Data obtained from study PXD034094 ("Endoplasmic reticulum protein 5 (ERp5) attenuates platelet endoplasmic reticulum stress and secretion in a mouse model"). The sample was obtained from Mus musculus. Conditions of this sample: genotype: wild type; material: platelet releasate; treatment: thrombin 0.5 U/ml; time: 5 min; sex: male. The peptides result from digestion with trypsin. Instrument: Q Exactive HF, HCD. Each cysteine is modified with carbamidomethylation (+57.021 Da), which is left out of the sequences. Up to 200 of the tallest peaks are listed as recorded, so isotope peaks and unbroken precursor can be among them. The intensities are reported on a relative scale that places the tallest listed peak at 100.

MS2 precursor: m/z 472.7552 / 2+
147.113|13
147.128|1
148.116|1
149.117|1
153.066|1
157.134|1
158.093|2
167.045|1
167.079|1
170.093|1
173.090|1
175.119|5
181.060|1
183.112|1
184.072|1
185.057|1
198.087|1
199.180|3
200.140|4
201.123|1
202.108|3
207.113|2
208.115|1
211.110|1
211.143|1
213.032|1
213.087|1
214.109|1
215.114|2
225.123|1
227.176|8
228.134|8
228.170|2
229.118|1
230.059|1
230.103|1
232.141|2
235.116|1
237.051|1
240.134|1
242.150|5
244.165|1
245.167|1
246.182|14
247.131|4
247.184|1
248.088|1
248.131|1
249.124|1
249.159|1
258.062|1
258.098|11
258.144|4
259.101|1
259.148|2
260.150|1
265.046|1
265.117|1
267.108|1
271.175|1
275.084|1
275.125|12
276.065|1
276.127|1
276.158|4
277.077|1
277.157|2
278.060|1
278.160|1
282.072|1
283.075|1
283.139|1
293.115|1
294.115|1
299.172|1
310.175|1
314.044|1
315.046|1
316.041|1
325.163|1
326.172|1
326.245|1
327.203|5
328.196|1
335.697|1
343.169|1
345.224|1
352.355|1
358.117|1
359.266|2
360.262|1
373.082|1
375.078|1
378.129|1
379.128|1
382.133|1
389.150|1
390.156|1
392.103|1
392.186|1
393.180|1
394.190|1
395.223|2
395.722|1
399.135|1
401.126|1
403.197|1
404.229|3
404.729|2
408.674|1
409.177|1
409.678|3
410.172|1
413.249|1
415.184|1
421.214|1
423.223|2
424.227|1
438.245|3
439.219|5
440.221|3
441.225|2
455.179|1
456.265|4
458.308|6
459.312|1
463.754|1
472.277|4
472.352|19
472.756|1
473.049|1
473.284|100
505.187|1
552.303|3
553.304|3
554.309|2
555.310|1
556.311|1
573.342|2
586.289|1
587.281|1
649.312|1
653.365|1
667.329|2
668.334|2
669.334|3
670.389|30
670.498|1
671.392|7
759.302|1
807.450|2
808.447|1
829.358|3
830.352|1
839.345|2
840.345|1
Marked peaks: 158.093: y1-NH3, 175.119: y1, 215.114: y2-NH3, 232.141: y2, 247.131: a2, 275.125: b2, 276.127: b2 iso1, 326.172: internal PDI, 328.196: y3-NH3, 335.697: y6²⁺, 345.224: y3, 395.223: y7-H2O²⁺, 395.722: y7-H2O²⁺ iso1, 404.229: y7²⁺, 404.729: y7²⁺ iso1, 458.308: y4, 459.312: y4 iso1, 463.754: p-H2O²⁺, 472.756: p²⁺, 556.311: y5-NH3, 573.342: y5, 653.365: y6-NH3, 670.389: y6, 671.392: y6 iso1, 807.450: y7, 808.447: y7 iso1
Candidates:
  HHPDILGR (99%)
Theoretical neutral mass: 943.4988 Da
Precursor mass error: -3.1 ppm
Cleavages seen: 7 of 7
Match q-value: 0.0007
From protein: Platelet glycoprotein V (Gp5, O08742)
Position in protein: 438-445
Order taken from the database: none